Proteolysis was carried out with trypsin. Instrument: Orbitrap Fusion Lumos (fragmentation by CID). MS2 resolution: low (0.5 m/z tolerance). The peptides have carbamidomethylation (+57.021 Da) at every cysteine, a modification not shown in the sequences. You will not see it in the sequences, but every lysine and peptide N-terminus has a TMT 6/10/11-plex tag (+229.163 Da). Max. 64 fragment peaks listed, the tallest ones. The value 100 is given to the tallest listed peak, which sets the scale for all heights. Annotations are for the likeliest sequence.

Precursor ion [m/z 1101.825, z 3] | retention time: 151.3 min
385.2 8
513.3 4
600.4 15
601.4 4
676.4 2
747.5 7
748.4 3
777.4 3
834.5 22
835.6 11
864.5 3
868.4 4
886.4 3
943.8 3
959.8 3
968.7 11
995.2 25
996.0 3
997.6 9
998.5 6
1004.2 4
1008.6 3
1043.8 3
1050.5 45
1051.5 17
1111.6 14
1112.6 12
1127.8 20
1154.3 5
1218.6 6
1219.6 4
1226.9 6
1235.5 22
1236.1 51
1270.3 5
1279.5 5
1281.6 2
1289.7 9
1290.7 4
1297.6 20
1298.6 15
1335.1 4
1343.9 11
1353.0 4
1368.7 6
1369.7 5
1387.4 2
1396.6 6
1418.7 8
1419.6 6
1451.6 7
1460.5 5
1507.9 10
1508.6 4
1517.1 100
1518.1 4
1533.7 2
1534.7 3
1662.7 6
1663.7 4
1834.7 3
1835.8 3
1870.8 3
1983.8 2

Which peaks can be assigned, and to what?
| m/z | ion |
|---|---|
| 385.2 | y3 |
| 513.3 | y4 |
| 600.4 | y5 |
| 747.5 | y6 |
| 834.5 | y7 |
| 997.6 | y8 |
| 1111.6 | y9 |
| 1297.6 | y10 |
| 1368.7 | y11 |
| 1127.8 | y20(2+) |
| 676.4 | b4 |
| 777.4 | b5 |
| 864.5 | b6 |
| 1050.5 | b8 |
| 1218.6 | b10 |
| 1289.7 | b11 |
| 1418.7 | b12 |
| 1533.7 | b13 |
| 1662.7 | b14 |
| 1834.7 | b16 |
| 968.7 | b17(2+) |
| 1004.2 | b18(2+) |
| 1235.5 | b21(2+) |
| 1517.1 | b26(2+) |
| 995.2 | b18-18(2+) |
| 1343.9 | b23-18(2+) |
| 1507.9 | b26-18(2+) |
| 601.4 | y5 isotope |
| 748.4 | y6 isotope |
| 835.6 | y7 isotope |
| 998.5 | y8 isotope |
| 1051.5 | b8 isotope |
| 1112.6 | y9 isotope |
| 1219.6 | b10 isotope |
| 1290.7 | b11 isotope |
| 1298.6 | y10 isotope |
| 1369.7 | y11 isotope |
| 1419.6 | b12 isotope |
| 1534.7 | b13 isotope |
| 1663.7 | b14 isotope |
| 1835.8 | b16 isotope |

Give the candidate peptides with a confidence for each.
AMEDTSGEPAAEDEGDTAWNYSFSQLPR (prob. 99%)

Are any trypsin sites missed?
Missed cleavages: none.

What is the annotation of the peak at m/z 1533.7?
The peak at m/z 1533.7 is b13: the first 13 residues (AMEDTSGEPAAED), charge 1+.